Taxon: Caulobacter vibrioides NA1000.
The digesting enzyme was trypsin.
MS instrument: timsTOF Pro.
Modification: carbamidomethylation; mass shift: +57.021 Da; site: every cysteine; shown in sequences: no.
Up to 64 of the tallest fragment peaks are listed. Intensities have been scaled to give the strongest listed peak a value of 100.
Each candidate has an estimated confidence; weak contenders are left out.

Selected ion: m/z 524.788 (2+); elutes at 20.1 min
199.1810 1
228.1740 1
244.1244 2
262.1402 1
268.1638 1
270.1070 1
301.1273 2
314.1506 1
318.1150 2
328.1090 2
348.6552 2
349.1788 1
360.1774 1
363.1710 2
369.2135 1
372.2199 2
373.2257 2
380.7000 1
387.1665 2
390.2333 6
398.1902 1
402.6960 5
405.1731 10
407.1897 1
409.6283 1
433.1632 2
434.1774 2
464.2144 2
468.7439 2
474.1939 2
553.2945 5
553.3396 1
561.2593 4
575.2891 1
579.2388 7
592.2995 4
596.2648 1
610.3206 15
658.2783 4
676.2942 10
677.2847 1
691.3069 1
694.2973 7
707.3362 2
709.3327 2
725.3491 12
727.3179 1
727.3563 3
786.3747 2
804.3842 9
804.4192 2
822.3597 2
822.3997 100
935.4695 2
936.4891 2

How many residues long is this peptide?
Its length is 9 residues.

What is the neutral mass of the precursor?
It is 1047.561 Da, since (m/z − 1.00728) × 2 gives that value.

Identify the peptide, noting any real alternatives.
LLPDGYKDK, firm, 99%

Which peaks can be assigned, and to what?
a2 (199.1810), y2-H2O (244.1244), y2 (262.1402), internal PDG (270.1070), y6(2+) (363.1710), y3-H2O (372.2199), y3 (390.2333), y7-H2O(2+) (402.6960), internal YKD (407.1897), internal DGYK (464.2144), y4 (553.2945), y5-H2O (592.2995), y5 (610.3206), internal PDGYKD (676.2942), y6-H2O (707.3362), y6 (725.3491), y7-H2O (804.3842), y7 (822.3997), y8 (935.4695)

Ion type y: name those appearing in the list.
y2, y3, y4, y5, y6, y7 and y8.

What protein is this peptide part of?
Cell division protein DipM (dipM, A0A0H3C9Q9), residues 214 to 222.

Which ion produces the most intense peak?
The peak at m/z 822.3997 belongs to y7, i.e. the last 7 residues (PDGYKDK), charge 1+.

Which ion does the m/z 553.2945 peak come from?
m/z 553.2945 corresponds to y4, i.e. the last 4 residues (YKDK), charge 1+.